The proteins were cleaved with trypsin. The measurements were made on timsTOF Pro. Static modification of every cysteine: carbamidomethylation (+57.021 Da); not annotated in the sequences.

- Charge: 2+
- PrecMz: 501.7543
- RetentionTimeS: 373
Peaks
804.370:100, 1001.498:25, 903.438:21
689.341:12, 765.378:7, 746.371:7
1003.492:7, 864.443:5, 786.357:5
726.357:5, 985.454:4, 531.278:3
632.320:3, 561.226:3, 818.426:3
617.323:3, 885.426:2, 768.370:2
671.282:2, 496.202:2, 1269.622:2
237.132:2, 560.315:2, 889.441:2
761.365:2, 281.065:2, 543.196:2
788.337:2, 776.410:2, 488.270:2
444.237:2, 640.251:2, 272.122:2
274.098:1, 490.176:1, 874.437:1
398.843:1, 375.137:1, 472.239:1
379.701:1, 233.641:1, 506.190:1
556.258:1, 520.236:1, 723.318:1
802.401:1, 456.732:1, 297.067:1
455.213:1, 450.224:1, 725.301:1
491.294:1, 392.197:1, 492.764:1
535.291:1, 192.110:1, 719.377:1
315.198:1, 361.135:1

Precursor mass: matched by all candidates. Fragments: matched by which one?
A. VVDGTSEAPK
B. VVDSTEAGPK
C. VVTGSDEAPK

A, namely VVDGTSEAPK.

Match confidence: high
Marked peaks: 804.37 y8; 903.44 y9; 689.34 y7; 786.36 y8-H2O; 531.28 y5; 632.32 y6; 885.43 y9-H2O; 444.24 y4; 272.12 int(VDG); 472.24 b5; 315.20 y3; 361.14 int(DGTS)